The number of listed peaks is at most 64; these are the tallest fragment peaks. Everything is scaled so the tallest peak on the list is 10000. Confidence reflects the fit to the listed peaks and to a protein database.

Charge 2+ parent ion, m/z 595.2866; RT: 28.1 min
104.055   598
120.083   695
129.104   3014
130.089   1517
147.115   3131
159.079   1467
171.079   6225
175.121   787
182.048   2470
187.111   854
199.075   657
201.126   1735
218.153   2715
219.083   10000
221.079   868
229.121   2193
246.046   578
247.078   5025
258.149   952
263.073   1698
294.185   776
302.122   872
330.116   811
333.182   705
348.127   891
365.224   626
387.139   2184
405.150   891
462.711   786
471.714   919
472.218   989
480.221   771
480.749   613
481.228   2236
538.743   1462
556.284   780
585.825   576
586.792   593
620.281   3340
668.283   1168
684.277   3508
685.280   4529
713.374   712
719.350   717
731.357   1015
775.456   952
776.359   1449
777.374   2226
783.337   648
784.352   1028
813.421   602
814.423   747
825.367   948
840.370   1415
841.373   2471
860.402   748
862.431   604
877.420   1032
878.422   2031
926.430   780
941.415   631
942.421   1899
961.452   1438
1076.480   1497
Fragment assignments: 147.115 -> y1 +K; 294.185 -> y2 +F; 365.224 -> y3 +A; 731.357 -> y6 +NHD; 860.402 -> y7 +E; 961.452 -> y8 +T; 481.228 -> y8++; 1076.480 -> y9 +D; 538.743 -> y9++; 229.121 -> b2 +ID; 129.104 -> y1-H2O; 130.089 -> y1-NH3; 201.126 -> a2; 120.083 -> Imm-F
Proposed peptide: IDTENHDAFK
Probability: 99%
Modified residues: none; Elemental formula: C51H76N14O19; Calculated monoisotopic mass: 1188.5411 Da; Precursor error: +14.7 ppm; Matched intensity: 21%; Cleavages seen: 7 of 9; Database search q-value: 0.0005; Protein match: tRNA uridine(34) hydroxylase (trhO, A0A2R8A1M9); Measured neutral mass: 1188.559 Da

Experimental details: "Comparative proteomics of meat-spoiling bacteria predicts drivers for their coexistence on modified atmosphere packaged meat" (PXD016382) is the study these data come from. The sample: material: bacterial cells; medium: meat simulation medium; time: exponential growth phase. Proteolysis was carried out with trypsin. For these measurements the instrument was Q Exactive HF-X and fragmentation was done by HCD.